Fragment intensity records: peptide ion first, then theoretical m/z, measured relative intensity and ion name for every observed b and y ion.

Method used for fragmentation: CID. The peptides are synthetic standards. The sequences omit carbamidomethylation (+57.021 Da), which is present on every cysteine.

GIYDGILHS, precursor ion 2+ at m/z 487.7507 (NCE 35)
171.113	190	b(2)
243.109	70	y(2)
334.176	110	b(3)
356.193	230	y(3)
402.698	599	y(7)(2+)
435.229	360	b(8)(2+)
449.203	140	b(4)
459.240	30	y(8)(2+)
469.277	150	y(4)
506.225	30	b(5)
526.298	250	y(5)
619.309	120	b(6)
641.325	340	y(6)
732.393	80	b(7)
804.389	999	y(7)
869.452	100	b(8)

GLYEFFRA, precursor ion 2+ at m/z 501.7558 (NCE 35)
171.113	60	b(2)
246.156	90	y(2)
334.176	130	b(3)
335.171	20	y(5)(2+)
393.224	240	y(3)
416.703	849	y(6)(2+)
457.232	999	b(7)(2+)
463.219	180	b(4)
473.245	110	y(7)(2+)
540.293	400	y(4)
610.287	140	b(5)
669.336	330	y(5)
757.356	80	b(6)
832.399	310	y(6)
913.457	40	b(7)

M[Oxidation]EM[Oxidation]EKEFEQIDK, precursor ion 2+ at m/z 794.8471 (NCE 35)
262.140	459	y(2)
277.085	241	b(2)
375.224	276	y(3)
405.654	92	b(6)(2+)
424.121	207	b(3)
479.188	11	b(7)(2+)
503.282	689	y(4)
518.769	23	y(8)(2+)
543.710	115	b(8)(2+)
553.163	368	b(4)
583.290	34	y(9)(2+)
607.739	344	b(9)(2+)
632.325	356	y(5)
656.808	999	y(10)(2+)
664.281	161	b(10)(2+)
681.258	172	b(5)
721.794	459	b(11)(2+)
779.393	792	y(6)
810.301	253	b(6)
908.436	907	y(7)
957.369	253	b(7)
1036.531	838	y(8)
1086.412	746	b(8)
1165.573	299	y(9)
1214.470	333	b(9)
1312.609	138	y(10)
1327.554	517	b(10)
1441.651	23	y(11)
1442.581	655	b(11)